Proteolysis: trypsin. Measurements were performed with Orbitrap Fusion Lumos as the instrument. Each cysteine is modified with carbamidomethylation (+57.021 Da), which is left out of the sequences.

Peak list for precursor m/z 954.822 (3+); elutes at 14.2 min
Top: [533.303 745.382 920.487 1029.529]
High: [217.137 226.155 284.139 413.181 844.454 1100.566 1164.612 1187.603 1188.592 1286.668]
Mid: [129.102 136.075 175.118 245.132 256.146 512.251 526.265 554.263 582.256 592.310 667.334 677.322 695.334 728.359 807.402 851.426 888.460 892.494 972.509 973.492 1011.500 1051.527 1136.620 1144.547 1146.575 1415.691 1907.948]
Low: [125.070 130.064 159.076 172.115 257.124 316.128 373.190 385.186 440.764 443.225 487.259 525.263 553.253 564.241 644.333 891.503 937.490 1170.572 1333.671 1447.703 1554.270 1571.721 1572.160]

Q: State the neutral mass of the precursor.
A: Neutral mass = 3 × (m/z − 1.00728) = 2861.444 Da.

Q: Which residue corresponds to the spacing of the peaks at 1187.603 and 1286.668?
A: They sit 99.065 apart, and that matches valine (V) (residue mass 99.068).

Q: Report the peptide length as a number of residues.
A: Peptide length = 26 residues.

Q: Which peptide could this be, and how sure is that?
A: MLPKPGTYYLPWEVSAGQVPDGSTLR
Confidence: 99%
Could also be: none found

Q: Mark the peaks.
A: y1 at 175.118 | y5 at 533.303 | y7 at 745.382 | y8 at 844.454 | y9 at 972.509 | y10 at 1029.529 | y11 at 1100.566 | y12 at 1187.603 | y13 at 1286.668 | b2 at 245.132 | b8 at 888.460 | b9 at 1051.527 | b9^2 at 526.265 | b10 at 1164.612 | y7-NH3 at 728.359 | y12-NH3 at 1170.572 | a2 at 217.137 | a10 at 1136.620 | int GT at 159.076 | int PK at 226.155 | int PW-CO at 256.146 | int AGQ at 257.124 | int PW at 284.139 | int WE at 316.128 | int PWE at 413.181 | int PWEV at 512.251 | int PGTYY at 582.256 | int PGTYYL at 695.334 | Imm-Y at 136.075

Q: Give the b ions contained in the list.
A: b2, b8, b9 and b10.

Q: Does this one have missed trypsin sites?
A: Zero.

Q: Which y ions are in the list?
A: y1, y5, y7, y8, y9, y10, y11, y12 and y13.

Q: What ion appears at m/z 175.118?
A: Peak m/z 175.118 -> y1: the last residue (R), charge 1+.